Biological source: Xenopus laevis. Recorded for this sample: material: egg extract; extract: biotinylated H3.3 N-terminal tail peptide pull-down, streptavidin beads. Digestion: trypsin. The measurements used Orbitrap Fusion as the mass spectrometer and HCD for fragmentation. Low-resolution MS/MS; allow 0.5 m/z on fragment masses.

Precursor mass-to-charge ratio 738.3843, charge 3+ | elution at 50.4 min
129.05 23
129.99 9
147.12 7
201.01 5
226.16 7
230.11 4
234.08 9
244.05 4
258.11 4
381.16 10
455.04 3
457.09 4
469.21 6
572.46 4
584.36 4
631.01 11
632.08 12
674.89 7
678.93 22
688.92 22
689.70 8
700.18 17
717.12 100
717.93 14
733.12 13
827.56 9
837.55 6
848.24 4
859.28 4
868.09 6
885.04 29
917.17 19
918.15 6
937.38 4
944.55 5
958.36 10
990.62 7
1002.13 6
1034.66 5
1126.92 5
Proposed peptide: DLPRIEGRPGATLPPM[Oxidation]DFSK (99%)
Observed mass: 2212.131 Da
Fragment assignments: 147.12 is y1; 234.08 is y2; 381.16 is y3; 837.55 is y7; 717.12 is y13^2; 944.55 is y17^2; 700.18 is y19^3; 937.38 is b8; 469.21 is b8^2; 632.08 is b12^2; 688.92 is b13^2; 917.17 is b17^2; 990.62 is b18^2; 129.05 is y1-18; 201.01 is a2